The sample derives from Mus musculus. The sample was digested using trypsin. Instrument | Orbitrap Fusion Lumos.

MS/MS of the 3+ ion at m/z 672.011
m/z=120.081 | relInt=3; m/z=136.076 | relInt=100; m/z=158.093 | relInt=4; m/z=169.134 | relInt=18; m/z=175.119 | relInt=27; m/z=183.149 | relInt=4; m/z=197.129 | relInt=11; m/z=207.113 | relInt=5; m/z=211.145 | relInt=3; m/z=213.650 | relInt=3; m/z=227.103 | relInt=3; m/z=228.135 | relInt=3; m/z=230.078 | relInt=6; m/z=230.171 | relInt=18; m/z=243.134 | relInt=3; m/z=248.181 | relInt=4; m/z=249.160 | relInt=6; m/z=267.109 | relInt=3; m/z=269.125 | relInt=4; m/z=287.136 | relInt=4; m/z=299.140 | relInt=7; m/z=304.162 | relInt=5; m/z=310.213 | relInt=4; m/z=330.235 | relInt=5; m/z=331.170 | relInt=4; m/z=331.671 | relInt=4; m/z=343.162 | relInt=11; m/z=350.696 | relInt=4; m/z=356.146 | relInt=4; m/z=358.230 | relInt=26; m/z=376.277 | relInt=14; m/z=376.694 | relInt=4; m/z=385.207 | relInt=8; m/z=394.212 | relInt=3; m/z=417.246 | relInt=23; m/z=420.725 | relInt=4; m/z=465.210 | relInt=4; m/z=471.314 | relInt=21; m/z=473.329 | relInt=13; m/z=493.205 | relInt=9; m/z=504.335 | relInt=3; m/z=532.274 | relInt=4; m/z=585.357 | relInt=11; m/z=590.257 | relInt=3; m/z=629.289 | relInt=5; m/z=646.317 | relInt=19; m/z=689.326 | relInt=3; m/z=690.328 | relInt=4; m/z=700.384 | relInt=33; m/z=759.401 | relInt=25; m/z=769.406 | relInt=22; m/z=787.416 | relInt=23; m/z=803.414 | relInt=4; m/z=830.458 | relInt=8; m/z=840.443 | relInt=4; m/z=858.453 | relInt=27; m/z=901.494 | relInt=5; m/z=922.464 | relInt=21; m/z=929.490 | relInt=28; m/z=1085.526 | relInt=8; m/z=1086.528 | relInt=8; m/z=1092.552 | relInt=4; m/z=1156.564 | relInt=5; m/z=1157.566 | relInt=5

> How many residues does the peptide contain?
Residues: 15.

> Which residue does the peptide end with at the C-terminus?
That is arginine (R).

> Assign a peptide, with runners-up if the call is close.
[TMT6plex]-QLNDSAAYYLNDLER
Estimated probability: 0.99

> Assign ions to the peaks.
136.08 [imm(Y)], 158.09 [y1-NH3], 175.12 [y1], 228.14 [internal-LN], 230.08 [internal-ND], 230.17 [tag ion], 243.13 [internal-LE], 287.14 [y2-NH3], 304.16 [y2], 330.24 [a1], 343.16 [internal-LND], 358.23 [b1], 417.25 [y3], 471.31 [b2], 532.27 [y4], 585.36 [b3], 629.29 [y5-NH3], 646.32 [y5], 700.38 [b4], 759.40 [y6], 769.41 [b5-H2O], 787.42 [b5], 830.46 [a6], 840.44 [b6-H2O], 858.45 [b6], 901.49 [a7], 922.46 [y7], 929.49 [b7], 1085.53 [y8], 1086.53 [y8 M+1], 1092.55 [b8], 1156.56 [y9], 1157.57 [y9 M+1]

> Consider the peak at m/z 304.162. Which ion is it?
m/z 304.162 is labelled y2, which refers to the last 2 residues (ER), charge 1+.

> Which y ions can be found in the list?
y1, y2, y3, y4, y5, y6, y7, y8 and y9.

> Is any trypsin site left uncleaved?
The peptide contains none.

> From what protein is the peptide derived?
Guanine nucleotide-binding protein G(i) subunit alpha-2 (Gnai2, P08752), residues 148 to 162.